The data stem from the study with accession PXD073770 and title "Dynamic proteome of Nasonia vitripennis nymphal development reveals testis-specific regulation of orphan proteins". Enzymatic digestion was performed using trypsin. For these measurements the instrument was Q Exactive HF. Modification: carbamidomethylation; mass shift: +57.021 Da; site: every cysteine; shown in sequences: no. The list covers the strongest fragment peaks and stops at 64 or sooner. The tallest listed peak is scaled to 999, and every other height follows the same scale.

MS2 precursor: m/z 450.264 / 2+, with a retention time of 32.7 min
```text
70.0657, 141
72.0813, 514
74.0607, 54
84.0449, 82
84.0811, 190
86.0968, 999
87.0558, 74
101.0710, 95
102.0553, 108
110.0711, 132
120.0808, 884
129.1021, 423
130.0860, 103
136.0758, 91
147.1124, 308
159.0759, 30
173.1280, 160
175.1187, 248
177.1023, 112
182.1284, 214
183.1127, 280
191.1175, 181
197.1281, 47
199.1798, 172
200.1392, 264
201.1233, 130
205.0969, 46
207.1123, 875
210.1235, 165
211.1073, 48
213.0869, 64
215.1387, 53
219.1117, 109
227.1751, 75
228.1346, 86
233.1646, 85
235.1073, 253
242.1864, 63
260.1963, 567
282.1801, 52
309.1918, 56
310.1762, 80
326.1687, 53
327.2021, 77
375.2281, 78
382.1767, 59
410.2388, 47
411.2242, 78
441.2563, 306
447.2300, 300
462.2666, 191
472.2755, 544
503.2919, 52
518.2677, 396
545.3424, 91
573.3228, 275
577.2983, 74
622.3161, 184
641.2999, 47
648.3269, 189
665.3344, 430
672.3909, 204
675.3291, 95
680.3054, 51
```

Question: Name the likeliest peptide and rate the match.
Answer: QVVTPDLK, 0.99

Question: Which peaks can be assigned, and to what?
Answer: imm P 70.0657 | imm V 72.0813 | imm T 74.0607 | imm Q-NH3 84.0449 | imm K-NH3 84.0811 | imm L/I 86.0968 | a1 101.0710 | y1-H2O 129.1021 | y1-NH3 130.0860 | y1 147.1124 | int(VT-CO) 173.1280 | int(VT-H2O) 183.1127 | a2 200.1392 | int(VT) 201.1233 | b2-H2O 210.1235 | b2-NH3 211.1073 | int(PD) 213.0869 | b2 228.1346 | y2-H2O 242.1864 | y2 260.1963 | b3-H2O 309.1918 | b3-NH3 310.1762 | int(PDL) 326.1687 | b3 327.2021 | b4-H2O 410.2388 | b4-NH3 411.2242 | p-H2O^2 441.2563 | y4 472.2755 | y5 573.3228 | b6-H2O 622.3161 | y6 672.3909
Apparently also in the isolation window: SFFAGSQR [z=2] - y1 175.1187 | b2 235.1073 | b3 382.1767 | y4 447.2300 | y5 518.2677 | y6 665.3344